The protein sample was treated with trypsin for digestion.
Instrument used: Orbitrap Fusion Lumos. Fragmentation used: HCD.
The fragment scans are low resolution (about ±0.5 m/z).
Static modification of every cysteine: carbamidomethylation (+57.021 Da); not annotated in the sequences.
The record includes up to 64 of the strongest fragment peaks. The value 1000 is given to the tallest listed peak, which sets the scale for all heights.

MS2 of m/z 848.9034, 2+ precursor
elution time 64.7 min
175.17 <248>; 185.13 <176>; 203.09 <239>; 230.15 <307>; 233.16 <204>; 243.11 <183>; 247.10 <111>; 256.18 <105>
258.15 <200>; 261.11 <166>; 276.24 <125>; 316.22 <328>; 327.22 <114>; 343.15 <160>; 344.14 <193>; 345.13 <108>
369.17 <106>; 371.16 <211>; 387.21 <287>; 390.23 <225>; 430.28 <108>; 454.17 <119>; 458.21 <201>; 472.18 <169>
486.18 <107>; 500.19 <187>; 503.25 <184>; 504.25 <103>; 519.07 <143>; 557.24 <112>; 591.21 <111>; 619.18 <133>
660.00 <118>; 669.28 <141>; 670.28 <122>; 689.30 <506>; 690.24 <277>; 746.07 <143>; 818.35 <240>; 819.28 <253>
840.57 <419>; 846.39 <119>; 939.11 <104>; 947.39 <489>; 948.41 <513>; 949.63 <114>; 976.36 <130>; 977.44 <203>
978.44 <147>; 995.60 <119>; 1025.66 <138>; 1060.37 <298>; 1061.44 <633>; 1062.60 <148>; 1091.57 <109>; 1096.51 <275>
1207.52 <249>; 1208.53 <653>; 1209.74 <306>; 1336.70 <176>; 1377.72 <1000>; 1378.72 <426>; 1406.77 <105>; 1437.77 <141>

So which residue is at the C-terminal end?
R, arginine.

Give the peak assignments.
175.17 -> y1 +R, 276.24 -> y2 +T, 390.23 -> y3 +N, 503.25 -> y4 +L, 689.30 -> y5 +W, 818.35 -> y6 +E, 947.39 -> y7 +E, 1060.37 -> y8 +L, 1207.52 -> y9 +F, 261.11 -> b2 +EM, 258.15 -> y2-H2O, 486.18 -> y4-NH3, 243.11 -> b2-H2O, 344.14 -> b3-H2O, 472.18 -> b4-H2O, 619.18 -> b5-H2O, 233.16 -> a2, 690.24 -> y5 iso1

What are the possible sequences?
- EMTQFLEEWLNTR | very high